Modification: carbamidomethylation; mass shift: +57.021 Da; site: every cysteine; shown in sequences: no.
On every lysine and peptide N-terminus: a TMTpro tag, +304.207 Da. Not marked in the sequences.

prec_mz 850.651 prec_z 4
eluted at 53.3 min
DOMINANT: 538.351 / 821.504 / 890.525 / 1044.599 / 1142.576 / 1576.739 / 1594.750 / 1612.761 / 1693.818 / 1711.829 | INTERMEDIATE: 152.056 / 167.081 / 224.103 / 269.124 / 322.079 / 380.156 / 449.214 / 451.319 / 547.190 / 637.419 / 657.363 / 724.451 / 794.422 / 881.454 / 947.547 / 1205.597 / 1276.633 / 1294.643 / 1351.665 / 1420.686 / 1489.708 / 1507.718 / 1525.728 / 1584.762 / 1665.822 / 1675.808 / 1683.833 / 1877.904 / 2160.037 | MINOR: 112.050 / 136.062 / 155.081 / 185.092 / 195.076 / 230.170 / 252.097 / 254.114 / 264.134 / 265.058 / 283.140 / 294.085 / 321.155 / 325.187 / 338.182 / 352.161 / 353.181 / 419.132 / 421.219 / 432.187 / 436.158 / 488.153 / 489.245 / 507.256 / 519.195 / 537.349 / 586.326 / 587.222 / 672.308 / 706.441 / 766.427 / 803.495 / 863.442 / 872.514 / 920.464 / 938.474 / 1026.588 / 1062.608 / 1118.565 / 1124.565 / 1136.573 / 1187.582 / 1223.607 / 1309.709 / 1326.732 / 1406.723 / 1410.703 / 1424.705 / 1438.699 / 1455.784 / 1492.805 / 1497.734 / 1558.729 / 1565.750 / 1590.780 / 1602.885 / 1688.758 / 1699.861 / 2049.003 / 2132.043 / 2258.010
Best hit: GSHAHSGPTSAGSSSVPS[Phospho]PGQPGS[Phospho]PSVSK [0.99]
Modifications: phosphorylation on S18 and phosphorylation on S24; Chemical formula: C124[13C]14H223N37[15N]4O54P2; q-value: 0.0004; Species: Rattus norvegicus; Stretches of unproven order: G1-H3, P8-T9, P17-S18, P19-Q21, P22-S24
What each peak is:
451.319,y1
538.351,y2
637.419,y3
724.451,y4
821.504,y5
1142.576,y8
1424.705,y11
1688.758,y13
586.326,b3
657.363,b4
794.422,b5
881.454,b6
938.474,b7
1136.573,b9
1223.607,b10
1294.643,b11
1351.665,b12
1438.699,b13
1525.728,b14
1612.761,b15
1711.829,b16
2258.010,b21
706.441,y4-H2O
803.495,y5-H2O
890.525,y6-H3PO4
947.547,y7-H3PO4
1044.599,y8-H3PO4
1124.565,y8-H2O
1326.732,y11-H3PO4
1590.780,y13-H3PO4
863.442,b6-H2O
920.464,b7-H2O
1118.565,b9-H2O
1205.597,b10-H2O
1276.633,b11-H2O
1420.686,b13-H2O
1507.718,b14-H2O
1594.750,b15-H2O
1693.818,b16-H2O
1877.904,b18-H3PO4
2160.037,b21-H3PO4
766.427,a5
1410.703,a13
1497.734,a14
1584.762,a15
1683.833,a16
155.081,int(GP)
167.081,int(PS-H2O)
185.092,int(PS)
265.058,int(PS[Phospho])
283.140,int(PGQ)
322.079,int(S[Phospho]PG)
419.132,int(PS[Phospho]PG)
547.190,int(PS[Phospho]PGQ)

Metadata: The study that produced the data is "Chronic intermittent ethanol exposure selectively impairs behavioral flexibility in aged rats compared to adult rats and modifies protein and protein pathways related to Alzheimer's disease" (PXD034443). Organism of origin: Rattus norvegicus. Proteins were digested with trypsin. The mass spectrometer was Q Exactive HF.